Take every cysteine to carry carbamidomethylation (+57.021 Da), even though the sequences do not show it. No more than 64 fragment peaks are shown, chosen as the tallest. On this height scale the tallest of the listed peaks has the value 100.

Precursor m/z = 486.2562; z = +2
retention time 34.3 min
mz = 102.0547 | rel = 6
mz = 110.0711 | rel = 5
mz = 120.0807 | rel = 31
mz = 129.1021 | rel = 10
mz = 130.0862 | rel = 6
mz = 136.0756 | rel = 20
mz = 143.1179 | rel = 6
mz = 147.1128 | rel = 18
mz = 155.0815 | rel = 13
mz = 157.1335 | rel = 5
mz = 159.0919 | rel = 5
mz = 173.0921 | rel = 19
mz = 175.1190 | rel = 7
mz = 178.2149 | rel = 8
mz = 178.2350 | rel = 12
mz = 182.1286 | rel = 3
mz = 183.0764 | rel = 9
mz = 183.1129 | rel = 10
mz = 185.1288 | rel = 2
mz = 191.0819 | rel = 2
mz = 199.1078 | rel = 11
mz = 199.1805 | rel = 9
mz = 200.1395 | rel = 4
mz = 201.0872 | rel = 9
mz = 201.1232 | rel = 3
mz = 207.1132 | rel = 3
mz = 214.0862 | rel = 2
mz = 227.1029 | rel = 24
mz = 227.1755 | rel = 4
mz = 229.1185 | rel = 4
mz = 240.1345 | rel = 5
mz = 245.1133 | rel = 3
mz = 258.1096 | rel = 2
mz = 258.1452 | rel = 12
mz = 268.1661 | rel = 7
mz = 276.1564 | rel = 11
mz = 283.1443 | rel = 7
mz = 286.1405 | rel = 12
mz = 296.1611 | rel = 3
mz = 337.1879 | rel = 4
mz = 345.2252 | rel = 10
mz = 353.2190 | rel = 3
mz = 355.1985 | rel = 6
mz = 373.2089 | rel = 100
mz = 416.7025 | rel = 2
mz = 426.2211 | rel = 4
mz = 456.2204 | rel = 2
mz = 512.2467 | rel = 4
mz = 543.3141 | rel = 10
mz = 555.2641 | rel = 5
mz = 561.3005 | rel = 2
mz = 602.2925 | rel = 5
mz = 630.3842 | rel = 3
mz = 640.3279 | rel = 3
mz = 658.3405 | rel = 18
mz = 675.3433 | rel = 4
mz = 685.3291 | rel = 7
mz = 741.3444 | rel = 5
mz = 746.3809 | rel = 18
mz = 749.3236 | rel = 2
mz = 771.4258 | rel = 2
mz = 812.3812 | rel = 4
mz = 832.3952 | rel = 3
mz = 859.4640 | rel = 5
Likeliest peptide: EAIDGIPEK
Posterior probability: 99%
Alternatives: none
Formula: C42H70N10O16; Share of listed intensity explained: 56%; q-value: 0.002; Neutral mass: 970.498 Da; Order not shown by the fragments: E1-A2, G5-I6
Peak annotations: 102.0547: a1, 129.1021: y1-H2O, 130.0862: y1-NH3, 147.1128: y1, 157.1335: internal-AI-CO, 173.0921: a2, 183.0764: b2-H2O, 185.1288: internal-AI, 199.1078: internal-PE-CO, 201.0872: b2, 201.1232: internal-ID-CO, 227.1029: internal-PE, 229.1185: internal-ID, 258.1452: y2-H2O, 268.1661: internal-GIP, 276.1564: y2, 286.1405: internal-IDG, 296.1611: b3-H2O, 355.1985: y3-H2O, 373.2089: y3, 543.3141: y5, 640.3279: y6-H2O, 658.3405: y6, 771.4258: y7

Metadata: This sample is of Arabidopsis thaliana origin. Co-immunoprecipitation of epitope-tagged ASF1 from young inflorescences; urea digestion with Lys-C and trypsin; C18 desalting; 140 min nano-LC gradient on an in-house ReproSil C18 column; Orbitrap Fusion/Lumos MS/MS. Protease for the digest: trypsin. Fragmented using HCD.